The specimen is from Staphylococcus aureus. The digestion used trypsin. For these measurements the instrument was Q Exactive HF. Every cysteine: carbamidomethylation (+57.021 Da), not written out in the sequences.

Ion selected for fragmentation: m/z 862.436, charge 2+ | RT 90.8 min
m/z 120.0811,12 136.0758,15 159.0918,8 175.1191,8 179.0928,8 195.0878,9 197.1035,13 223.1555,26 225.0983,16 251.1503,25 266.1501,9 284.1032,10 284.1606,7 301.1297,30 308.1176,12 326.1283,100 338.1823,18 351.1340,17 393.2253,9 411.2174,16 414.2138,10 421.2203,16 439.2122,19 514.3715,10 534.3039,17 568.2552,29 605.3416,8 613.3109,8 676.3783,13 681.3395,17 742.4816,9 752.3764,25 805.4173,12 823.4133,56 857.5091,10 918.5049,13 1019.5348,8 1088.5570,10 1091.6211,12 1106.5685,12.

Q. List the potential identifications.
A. MGHIELAAPVSHIWY [99%]

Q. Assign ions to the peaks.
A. 136.0758 imm Y, 159.0918 imm W, 195.0878 int GH, 197.1035 int SH-CO, 223.1555 int HI-CO, 225.0983 int SH, 251.1503 int HI, 266.1501 int PVS-H2O, 284.1606 int PVS, 308.1176 b3-H2O+, 326.1283 b3+, 338.1823 int SHI, 411.2174 a4+, 421.2203 int PVSH, 439.2122 b4+, 534.3039 int PVSHI, 568.2552 b5+, 613.3109 b12-H2O++, 681.3395 b6+, 752.3764 b7+, 823.4133 b8+, 1019.5348 b10+, 1088.5570 b11-H2O+, 1106.5685 b11+

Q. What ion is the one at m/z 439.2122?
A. m/z 439.2122 represents b4+, namely the first 4 residues (MGHI), charge 1+.

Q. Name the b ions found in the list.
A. b3, b4, b5, b6, b7, b8, b10 and b11.

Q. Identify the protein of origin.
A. DNA-directed RNA polymerase subunit beta' (rpoC, P0C1T4), residues 92 to 106 (shared; other genes: 2).

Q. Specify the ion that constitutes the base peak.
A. That peak, m/z 326.1283, is b3+: the first 3 residues (MGH), charge 1+.